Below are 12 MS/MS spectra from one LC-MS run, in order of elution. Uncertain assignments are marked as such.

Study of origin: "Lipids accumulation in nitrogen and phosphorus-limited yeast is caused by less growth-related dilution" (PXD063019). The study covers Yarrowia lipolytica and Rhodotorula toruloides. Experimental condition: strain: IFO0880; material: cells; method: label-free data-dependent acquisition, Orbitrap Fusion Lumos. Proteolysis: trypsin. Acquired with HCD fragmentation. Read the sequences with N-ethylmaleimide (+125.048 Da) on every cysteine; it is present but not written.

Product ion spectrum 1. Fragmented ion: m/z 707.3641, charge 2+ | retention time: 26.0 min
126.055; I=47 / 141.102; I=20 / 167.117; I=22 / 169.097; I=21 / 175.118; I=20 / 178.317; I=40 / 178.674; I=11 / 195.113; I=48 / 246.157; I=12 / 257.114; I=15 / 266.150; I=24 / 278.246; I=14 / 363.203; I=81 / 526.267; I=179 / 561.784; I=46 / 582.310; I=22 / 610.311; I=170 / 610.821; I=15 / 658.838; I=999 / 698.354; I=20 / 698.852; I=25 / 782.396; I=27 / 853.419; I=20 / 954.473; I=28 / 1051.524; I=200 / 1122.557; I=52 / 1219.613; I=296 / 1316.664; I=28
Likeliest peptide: PPPAPTAAEQHAAR (confidence 99%)
Formula: C61H96N20O19
Monoisotopic mass: 1412.7161 Da
Assignments:
mz,ion
175.118,y1
246.157,y2
582.310,y5
782.396,y7
853.419,y8
954.473,y9
1051.524,y10
526.267,y10 2+
1122.557,y11
561.784,y11 2+
1219.613,y12
610.311,y12 2+
1316.664,y13
658.838,y13 2+
195.113,b2
363.203,b4
167.117,a2
698.354,parent-H2O 2+
698.852,parent-NH3 2+
141.102,internal PA-CO
169.097,internal PA
266.150,internal PPA

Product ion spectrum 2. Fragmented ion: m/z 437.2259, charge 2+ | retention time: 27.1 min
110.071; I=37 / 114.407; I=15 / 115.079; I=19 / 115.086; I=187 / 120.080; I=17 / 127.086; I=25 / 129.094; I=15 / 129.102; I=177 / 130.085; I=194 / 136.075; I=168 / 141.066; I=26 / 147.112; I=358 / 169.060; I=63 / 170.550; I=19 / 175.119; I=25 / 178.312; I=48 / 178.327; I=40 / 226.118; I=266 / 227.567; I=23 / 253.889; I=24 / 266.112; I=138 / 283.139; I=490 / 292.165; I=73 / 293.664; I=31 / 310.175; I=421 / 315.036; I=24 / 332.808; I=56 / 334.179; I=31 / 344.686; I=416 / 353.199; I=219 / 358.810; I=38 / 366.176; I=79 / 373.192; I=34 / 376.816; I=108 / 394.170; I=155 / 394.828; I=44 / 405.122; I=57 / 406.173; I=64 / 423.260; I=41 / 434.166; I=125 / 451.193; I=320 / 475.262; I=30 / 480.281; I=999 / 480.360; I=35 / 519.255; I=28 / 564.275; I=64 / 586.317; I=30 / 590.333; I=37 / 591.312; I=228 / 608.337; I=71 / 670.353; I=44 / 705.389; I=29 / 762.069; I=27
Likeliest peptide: [Glu->pyro-Glu]-EGPQGLYK (confidence 75%)
Assignments:
mz,ion
147.112,y1
310.175,y2
423.260,y3
480.281,y4
608.337,y5
705.389,y6
353.199,y6 2+
169.060,b2
266.112,b3
394.170,b4
451.193,b5
564.275,b6
129.102,y1-H2O
130.085,y1-NH3
292.165,y2-H2O
591.312,y5-NH3
344.686,y6-NH3 2+
373.192,y7-NH3 2+
434.166,b5-NH3
141.066,a2
366.176,a4
226.118,internal PQ
283.139,internal GPQ
136.075,immonium Y

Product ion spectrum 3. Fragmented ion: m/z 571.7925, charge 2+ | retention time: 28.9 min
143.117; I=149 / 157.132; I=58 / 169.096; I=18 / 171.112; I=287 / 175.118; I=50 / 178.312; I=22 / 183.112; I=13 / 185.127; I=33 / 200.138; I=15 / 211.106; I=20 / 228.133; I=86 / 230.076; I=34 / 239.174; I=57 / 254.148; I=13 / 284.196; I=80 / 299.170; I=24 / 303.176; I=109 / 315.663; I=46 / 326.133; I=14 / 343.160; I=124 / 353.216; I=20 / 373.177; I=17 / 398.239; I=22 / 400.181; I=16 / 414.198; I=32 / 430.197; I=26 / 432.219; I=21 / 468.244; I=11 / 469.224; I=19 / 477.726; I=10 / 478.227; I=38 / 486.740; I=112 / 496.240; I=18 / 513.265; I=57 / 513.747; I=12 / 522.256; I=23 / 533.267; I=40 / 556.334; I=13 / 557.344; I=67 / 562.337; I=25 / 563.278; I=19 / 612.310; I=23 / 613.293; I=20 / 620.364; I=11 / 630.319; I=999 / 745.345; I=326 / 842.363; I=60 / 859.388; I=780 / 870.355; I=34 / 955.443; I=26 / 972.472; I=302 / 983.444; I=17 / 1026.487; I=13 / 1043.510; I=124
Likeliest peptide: VAINDPTEQR (confidence 99%)
Formula: C47H79N15O18
Monoisotopic mass: 1141.5728 Da
Assignments:
mz,ion
175.118,y1
303.176,y2
432.219,y3
533.267,y4
630.319,y5
315.663,y5 2+
745.345,y6
373.177,y6 2+
859.388,y7
430.197,y7 2+
972.472,y8
486.740,y8 2+
1043.510,y9
522.256,y9 2+
171.112,b2
284.196,b3
398.239,b4
513.265,b5
612.310,y5-H2O
613.293,y5-NH3
842.363,y7-NH3
955.443,y8-NH3
478.227,y8-NH3 2+
1026.487,y9-NH3
513.747,y9-NH3 2+
496.240,b5-NH3
143.117,a2
563.278,parent-NH3 2+
157.132,internal AI-CO
185.127,internal AI
200.138,internal IN-CO
228.133,internal IN
230.076,internal ND
299.170,internal AIN
343.160,internal IND
414.198,internal AIND

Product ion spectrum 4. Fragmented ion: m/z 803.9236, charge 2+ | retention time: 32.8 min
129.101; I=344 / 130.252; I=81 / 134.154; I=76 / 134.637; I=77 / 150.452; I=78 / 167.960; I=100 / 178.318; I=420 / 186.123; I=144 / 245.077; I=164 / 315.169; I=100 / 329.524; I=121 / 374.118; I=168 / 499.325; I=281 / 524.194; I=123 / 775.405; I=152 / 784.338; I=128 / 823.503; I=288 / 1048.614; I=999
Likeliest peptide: DEEGKPQPVQPLAAK (confidence 90%)
Formula: C70H115N19O24
Monoisotopic mass: 1605.8362 Da
Source protein: Elongation factor G, mitochondrial (FGENESH: predicted gene_2.367, A0A0K3C9M7)
Protein's organism: Rhodotorula toruloides
Assignments:
mz,ion
499.325,y5
823.503,y8
1048.614,y10
245.077,b2
374.118,b3
784.338,b7
129.101,y1-H2O
186.123,internal GK

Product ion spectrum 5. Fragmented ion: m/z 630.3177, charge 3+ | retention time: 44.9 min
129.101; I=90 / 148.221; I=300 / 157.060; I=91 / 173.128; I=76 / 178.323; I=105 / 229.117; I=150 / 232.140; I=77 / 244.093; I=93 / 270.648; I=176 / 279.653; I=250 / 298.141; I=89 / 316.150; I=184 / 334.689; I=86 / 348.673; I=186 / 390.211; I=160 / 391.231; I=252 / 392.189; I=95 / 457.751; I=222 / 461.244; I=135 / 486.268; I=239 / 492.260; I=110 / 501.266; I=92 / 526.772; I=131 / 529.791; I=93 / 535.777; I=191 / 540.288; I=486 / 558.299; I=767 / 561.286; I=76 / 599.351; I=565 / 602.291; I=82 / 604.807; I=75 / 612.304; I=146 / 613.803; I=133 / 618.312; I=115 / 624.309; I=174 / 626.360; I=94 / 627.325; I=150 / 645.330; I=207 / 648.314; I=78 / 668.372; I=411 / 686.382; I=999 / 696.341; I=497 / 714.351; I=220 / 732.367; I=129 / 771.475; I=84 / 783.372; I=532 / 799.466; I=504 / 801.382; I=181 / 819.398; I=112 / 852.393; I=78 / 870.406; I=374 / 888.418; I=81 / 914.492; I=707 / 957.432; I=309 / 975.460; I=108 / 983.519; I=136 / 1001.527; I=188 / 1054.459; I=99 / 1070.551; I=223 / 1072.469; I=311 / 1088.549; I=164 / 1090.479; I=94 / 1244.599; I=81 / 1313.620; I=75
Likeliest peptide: RLTDLSLDSS[Dehydrated]SSSPAGTGR (confidence 40%); else RLTDLSLDSSS[Dehydrated]SSPAGTGR (confidence 25%); else RLTDLSLDSSSS[Dehydrated]SPAGTGR (confidence 20%)
Assignments (top candidate):
mz,ion
232.140,y2
390.211,y4
461.244,y5
558.299,y6
279.653,y6 2+
645.330,y7
732.367,y8
819.398,y9
888.418,y10
975.460,y11
1090.479,y12
602.291,y13 2+
486.268,b4
599.351,b5
686.382,b6
799.466,b7
914.492,b8
457.751,b8 2+
1001.527,b9
501.266,b9 2+
1070.551,b10
535.777,b10 2+
1244.599,b12
540.288,y6-H2O
270.648,y6-H2O 2+
627.325,y7-H2O
714.351,y8-H2O
801.382,y9-H2O
870.406,y10-H2O
957.432,y11-H2O
1072.469,y12-H2O
668.372,b6-H2O
334.689,b6-H2O 2+
391.231,b7-H2O 2+
983.519,b9-H2O
492.260,b9-H2O 2+
526.772,b10-H2O 2+
613.803,b12-H2O 2+
1313.620,b13-H2O
771.475,a7
624.309,parent-H2O 3+
157.060,internal SS[Dehydrated]
229.117,internal DL
244.093,internal SS[Dehydrated]S
298.141,internal DLS-H2O
316.150,internal DLS

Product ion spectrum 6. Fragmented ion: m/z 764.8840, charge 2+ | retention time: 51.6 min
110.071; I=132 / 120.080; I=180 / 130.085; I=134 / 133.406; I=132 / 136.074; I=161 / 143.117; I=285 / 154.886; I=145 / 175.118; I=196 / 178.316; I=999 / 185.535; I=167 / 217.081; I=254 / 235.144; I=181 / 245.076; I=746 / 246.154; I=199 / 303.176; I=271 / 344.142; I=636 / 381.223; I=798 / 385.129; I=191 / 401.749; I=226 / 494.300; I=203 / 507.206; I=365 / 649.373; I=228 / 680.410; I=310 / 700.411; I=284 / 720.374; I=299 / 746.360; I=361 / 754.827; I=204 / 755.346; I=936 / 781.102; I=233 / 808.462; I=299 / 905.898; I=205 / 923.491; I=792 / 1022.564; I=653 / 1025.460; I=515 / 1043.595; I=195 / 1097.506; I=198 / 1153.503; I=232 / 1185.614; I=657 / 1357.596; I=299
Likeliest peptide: DEVYVN[Deamidated]GASVLPHK (confidence 99%)
Formula: C68H105N17O23
Monoisotopic mass: 1527.7569 Da
Source protein: mannose-1-phosphate guanylyltransferase (FGENESH: predicted gene_6.417, A0A061AYE4)
Protein's organism: Rhodotorula toruloides
Assignments:
mz,ion
381.223,y3
494.300,y4
680.410,y6
808.462,y8
923.491,y9
1022.564,y10
1185.614,y11
245.076,b2
344.142,b3
507.206,b4
130.085,y1-NH3
217.081,a2
110.071,immonium H
136.074,immonium Y

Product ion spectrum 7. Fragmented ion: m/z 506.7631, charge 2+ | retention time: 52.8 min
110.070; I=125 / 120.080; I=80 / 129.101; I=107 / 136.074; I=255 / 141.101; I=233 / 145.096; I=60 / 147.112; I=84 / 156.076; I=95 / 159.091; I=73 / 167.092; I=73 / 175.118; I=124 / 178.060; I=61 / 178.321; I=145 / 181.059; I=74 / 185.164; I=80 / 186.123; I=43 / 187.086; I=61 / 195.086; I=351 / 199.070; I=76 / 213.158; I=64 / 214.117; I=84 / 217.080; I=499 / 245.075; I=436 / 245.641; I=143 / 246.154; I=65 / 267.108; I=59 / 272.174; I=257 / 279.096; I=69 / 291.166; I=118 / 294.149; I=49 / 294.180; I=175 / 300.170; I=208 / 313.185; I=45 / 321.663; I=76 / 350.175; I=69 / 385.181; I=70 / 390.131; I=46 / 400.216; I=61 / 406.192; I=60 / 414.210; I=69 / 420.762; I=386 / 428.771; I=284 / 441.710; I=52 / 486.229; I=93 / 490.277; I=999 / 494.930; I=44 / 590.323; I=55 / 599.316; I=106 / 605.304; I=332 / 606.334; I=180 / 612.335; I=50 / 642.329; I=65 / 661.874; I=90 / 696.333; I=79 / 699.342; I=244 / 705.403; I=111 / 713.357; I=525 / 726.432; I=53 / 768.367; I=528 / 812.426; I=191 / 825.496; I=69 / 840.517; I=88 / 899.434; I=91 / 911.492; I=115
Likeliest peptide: LWNLTTQH (confidence 99%)
Formula: C46H69N13O13
Monoisotopic mass: 1011.5138 Da
Assignments:
mz,ion
156.076,y1
385.181,y3
486.229,y4
599.316,y5
713.357,y6
899.434,y7
300.170,b2
414.210,b3
267.108,y2-NH3
696.333,y6-NH3
441.710,y7-NH3 2+
272.174,a2
110.070,immonium H
159.091,immonium W

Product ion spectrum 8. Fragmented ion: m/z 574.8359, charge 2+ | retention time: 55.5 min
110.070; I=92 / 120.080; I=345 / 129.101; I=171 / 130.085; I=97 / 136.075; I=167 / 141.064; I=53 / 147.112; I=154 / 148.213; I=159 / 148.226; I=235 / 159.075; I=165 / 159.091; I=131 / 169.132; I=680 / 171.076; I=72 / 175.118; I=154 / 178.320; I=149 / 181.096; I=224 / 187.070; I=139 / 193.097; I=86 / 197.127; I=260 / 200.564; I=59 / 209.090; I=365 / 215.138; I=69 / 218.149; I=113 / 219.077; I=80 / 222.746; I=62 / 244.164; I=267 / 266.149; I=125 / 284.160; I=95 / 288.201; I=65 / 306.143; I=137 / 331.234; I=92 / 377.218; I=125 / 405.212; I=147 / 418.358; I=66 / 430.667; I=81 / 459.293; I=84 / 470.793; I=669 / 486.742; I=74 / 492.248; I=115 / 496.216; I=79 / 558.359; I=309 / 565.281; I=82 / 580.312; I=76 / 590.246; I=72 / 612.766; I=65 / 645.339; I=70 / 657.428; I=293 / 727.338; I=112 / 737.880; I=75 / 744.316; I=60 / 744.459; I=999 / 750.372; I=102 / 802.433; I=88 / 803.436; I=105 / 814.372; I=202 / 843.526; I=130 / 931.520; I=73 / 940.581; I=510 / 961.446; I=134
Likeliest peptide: [Glu->pyro-Glu]-EPPVSVVQLAK (confidence 75%)
Assignments:
mz,ion
147.112,y1
218.149,y2
331.234,y3
459.293,y4
558.359,y5
657.428,y6
744.459,y7
843.526,y8
940.581,y9
470.793,y9 2+
209.090,b2
306.143,b3
405.212,b4
492.248,b5
931.520,b9
129.101,y1-H2O
130.085,y1-NH3
181.096,a2
377.218,a4
169.132,internal PV-CO
197.127,internal PV
266.149,internal PVS-H2O
284.160,internal PVS

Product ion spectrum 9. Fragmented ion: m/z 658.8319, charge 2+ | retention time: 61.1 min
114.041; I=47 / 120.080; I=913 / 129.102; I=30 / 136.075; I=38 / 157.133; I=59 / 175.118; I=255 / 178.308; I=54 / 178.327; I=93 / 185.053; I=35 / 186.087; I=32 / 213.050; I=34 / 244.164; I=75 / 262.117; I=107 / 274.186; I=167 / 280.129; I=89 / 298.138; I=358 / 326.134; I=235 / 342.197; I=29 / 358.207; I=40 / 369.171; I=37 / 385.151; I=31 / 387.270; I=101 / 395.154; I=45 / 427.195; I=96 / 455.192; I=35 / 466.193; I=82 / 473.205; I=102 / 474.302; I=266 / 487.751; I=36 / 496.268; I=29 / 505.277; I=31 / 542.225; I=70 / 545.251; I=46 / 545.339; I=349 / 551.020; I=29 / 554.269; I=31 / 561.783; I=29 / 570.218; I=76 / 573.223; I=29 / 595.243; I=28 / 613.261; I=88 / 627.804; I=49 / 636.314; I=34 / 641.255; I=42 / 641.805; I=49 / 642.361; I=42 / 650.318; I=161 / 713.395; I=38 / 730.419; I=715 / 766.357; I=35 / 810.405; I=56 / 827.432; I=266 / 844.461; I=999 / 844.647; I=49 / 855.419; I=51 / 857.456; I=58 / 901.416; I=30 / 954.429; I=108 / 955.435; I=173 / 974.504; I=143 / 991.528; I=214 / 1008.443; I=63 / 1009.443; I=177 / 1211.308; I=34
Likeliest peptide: D[Dehydrated]DLFNANASIVR (confidence 45%); else DD[Dehydrated]LFNANASIVR (confidence 45%)
Assignments (top candidate):
mz,ion
175.118,y1
274.186,y2
387.270,y3
474.302,y4
545.339,y5
730.419,y7
844.461,y8
991.528,y9
496.268,y9 2+
213.050,b2
326.134,b3
473.205,b4
642.361,y6-NH3
713.395,y7-NH3
827.432,y8-NH3
974.504,y9-NH3
487.751,y9-NH3 2+
455.192,b4-H2O
570.218,b5-NH3
641.255,b6-NH3
185.053,a2
298.138,a3
650.318,parent-NH3 2+
186.087,internal NA
262.117,internal FN
120.080,immonium F

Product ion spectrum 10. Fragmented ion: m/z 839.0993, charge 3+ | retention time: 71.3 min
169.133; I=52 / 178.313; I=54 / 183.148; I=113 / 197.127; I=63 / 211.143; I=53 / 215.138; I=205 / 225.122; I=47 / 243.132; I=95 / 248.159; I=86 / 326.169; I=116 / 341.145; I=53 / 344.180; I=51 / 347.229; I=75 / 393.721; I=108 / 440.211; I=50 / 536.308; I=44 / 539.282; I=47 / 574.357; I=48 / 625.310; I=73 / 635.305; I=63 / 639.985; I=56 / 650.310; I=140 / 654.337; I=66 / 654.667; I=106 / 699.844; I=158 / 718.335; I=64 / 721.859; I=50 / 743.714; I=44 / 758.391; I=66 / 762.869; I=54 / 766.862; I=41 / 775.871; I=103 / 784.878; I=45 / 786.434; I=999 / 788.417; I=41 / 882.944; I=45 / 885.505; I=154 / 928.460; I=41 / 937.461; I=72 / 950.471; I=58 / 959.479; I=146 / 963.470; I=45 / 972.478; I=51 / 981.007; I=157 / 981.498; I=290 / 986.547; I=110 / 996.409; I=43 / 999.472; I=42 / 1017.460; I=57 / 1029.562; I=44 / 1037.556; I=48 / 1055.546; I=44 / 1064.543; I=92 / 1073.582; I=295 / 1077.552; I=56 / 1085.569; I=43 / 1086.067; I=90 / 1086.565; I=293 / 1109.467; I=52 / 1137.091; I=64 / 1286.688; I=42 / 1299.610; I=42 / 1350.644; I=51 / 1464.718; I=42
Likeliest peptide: EITPLPVSEAPAGGVSTVPDQVVTK with an aluminium ion in place of three protons (+23.958 Da) (unlocalised) (confidence 40%)
Assignments:
mz,ion
248.159,y2
347.229,y3
574.357,y5
786.434,y7
393.721,y7 2+
885.505,y8
986.547,y9
1073.582,y10
1286.688,y13
981.498,y20 2+
1086.565,y22 2+
1137.091,y23 2+
758.391,y23 3+
243.132,b2
344.180,b3
1077.552,y22-H2O 2+
225.122,b2-H2O
326.169,b3-H2O
536.308,b5-H2O
972.478,b9-H2O
215.138,a2
169.133,internal PV-CO
183.148,internal PL-CO
197.127,internal PV
211.143,internal PL
341.145,internal PDQ
440.211,internal VPDQ
539.282,internal PDQVV

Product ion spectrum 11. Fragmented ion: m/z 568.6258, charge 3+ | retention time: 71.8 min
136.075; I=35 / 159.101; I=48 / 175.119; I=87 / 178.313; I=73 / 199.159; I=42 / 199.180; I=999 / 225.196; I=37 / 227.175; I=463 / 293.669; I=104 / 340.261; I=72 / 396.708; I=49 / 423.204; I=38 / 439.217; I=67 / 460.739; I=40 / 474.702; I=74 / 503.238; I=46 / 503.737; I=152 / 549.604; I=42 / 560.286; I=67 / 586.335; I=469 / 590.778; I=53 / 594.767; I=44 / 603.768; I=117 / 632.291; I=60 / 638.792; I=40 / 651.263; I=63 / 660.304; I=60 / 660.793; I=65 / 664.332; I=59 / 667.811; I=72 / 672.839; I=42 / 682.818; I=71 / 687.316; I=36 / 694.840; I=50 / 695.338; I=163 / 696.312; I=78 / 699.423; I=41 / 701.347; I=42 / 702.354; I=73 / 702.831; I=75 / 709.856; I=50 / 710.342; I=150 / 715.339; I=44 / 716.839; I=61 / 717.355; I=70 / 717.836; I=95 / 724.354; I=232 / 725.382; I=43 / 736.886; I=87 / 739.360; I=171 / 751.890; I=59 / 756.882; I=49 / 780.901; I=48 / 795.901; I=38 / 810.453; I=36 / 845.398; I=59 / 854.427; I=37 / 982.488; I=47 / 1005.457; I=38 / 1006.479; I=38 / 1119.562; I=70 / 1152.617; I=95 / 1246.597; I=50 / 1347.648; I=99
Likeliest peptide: IILANAVQELPQSVR and an iron(III) ion in place of three protons (+52.911 Da), position not fixed by the fragments (confidence 40%)
Assignments:
mz,ion
175.119,y1
586.335,y5
293.669,y5 2+
699.423,y6
682.818,y12 2+
739.360,y13 2+
795.901,y14 2+
227.175,b2
340.261,b3
1005.457,b9
638.792,y11-NH3 2+
199.180,a2

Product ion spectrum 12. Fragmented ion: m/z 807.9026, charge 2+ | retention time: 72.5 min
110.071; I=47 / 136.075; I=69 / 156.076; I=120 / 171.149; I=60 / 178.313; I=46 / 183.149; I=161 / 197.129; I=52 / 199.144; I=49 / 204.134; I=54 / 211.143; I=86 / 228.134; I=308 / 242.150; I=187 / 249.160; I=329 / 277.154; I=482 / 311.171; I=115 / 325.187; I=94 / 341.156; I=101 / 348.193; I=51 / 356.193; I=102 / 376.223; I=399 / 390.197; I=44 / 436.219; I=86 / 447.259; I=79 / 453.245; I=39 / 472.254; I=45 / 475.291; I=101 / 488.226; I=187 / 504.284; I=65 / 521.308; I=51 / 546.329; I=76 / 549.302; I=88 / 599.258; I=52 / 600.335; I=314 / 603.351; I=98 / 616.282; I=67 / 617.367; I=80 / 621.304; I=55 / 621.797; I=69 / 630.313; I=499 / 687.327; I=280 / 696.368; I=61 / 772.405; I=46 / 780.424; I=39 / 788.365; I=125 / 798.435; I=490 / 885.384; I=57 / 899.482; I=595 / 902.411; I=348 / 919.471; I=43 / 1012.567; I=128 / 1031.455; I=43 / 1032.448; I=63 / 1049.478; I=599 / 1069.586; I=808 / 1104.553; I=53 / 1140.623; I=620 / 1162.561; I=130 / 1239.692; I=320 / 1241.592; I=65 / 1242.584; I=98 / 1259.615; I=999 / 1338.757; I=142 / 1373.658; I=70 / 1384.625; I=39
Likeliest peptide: GALNPIFNTAQFGQH (confidence 99%)
Formula: C73H107N21O21
Monoisotopic mass: 1613.7950 Da
Assignments:
mz,ion
156.076,y1
341.156,y3
488.226,y4
616.282,y5
687.327,y6
788.365,y7
902.411,y8
1049.478,y9
1162.561,y10
1259.615,y11
630.313,y11 2+
1373.658,y12
242.150,b3
356.193,b4
453.245,b5
599.258,y5-NH3
885.384,y8-NH3
1032.448,y9-NH3
1242.584,y11-NH3
621.304,y11-H2O 2+
621.797,y11-NH3 2+
436.219,b5-NH3
549.302,b6-NH3
696.368,b7-NH3
183.149,internal PI-CO
211.143,internal PI
228.134,internal LN
325.187,internal LNP
472.254,internal NPIF
110.071,immonium H